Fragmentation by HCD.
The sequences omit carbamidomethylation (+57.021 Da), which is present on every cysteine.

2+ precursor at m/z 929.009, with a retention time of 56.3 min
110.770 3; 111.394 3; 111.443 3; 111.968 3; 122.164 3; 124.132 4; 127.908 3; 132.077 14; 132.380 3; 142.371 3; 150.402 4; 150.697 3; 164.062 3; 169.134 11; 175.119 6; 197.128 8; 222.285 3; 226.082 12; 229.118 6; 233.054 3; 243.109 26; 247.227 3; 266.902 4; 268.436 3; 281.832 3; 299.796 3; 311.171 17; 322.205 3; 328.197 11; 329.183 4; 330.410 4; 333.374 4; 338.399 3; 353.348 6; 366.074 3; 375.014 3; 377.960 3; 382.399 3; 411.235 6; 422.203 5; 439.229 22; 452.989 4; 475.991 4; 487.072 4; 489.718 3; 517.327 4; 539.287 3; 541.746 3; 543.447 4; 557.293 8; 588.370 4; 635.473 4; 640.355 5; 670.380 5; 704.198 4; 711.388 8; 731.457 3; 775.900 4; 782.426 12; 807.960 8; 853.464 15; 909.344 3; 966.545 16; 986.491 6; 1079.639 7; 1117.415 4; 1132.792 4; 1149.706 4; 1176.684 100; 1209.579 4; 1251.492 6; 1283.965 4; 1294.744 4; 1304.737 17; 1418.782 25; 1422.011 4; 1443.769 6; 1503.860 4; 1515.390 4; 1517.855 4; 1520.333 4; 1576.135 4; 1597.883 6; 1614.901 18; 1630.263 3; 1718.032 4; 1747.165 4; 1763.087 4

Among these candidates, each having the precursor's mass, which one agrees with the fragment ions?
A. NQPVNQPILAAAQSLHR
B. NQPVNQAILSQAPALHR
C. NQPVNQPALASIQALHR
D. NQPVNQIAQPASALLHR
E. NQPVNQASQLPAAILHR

A, peptide NQPVNQPILAAAQSLHR.

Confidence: 0.99
Matched peaks: 169.134 = int. PV-CO; 175.119 = y1; 197.128 = int. PV; 226.082 = b2-NH3; 243.109 = b2; 311.171 = int. PVN; 329.183 = int. QSL; 411.235 = a4; 422.203 = b4-NH3; 439.229 = b4; 640.355 = y5; 711.388 = y6; 782.426 = y7; 807.960 = y15^2+; 853.464 = y8; 966.545 = y9; 1079.639 = y10; 1176.684 = y11; 1304.737 = y12; 1418.782 = y13; 1517.855 = y14; 1597.883 = y15-NH3; 1614.901 = y15